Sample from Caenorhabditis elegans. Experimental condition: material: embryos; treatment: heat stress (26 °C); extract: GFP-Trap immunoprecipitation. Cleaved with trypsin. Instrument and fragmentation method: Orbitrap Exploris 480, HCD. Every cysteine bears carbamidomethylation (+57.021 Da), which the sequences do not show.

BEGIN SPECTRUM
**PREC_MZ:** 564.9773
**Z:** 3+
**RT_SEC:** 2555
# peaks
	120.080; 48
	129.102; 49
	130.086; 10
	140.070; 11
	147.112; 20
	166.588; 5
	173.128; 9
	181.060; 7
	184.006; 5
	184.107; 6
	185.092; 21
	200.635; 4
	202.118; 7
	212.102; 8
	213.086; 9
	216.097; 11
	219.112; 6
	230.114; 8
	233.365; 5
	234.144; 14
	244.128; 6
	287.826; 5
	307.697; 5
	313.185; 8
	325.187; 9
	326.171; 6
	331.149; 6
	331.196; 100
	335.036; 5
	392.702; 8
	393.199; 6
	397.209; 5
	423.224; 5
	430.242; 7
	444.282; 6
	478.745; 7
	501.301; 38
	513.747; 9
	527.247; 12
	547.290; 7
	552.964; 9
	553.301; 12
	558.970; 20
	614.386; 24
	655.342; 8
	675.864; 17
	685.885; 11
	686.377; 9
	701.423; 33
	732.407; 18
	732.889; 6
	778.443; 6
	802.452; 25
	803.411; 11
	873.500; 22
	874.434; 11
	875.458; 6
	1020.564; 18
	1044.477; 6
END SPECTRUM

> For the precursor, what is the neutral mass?
1691.910 Da; that is (m/z − 1.00728) times 3.

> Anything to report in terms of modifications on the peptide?
No, none.

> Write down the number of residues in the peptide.
Its length is 16 residues.

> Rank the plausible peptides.
QTLSDKFATSLGLPSK - 0.99

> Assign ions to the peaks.
F immonium (120.080), y1-18 (129.102), y1-17 (130.086), y1 (147.112), int PS (185.092), a2 (202.118), b2-18 (212.102), b2-17 (213.086), int FA (219.112), b2 (230.114), y2 (234.144), int DK (244.128), y6^2 (307.697), y3-18 (313.185), b3-18 (325.187), b3-17 (326.171), y3 (331.196), y4 (444.282), y5 (501.301), b5-18 (527.247), p-18^3 (558.970), y6 (614.386), b6-18 (655.342), y13^2 (675.864), y7 (701.423), y14^2 (732.407), y9 (873.500), b8-17 (874.434), y10 (1020.564)

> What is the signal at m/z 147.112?
The identity of the m/z 147.112 peak is y1: the last residue (K), charge 1+.

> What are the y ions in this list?
y1, y2, y3, y4, y5, y6, y7, y9, y10, y13 and y14.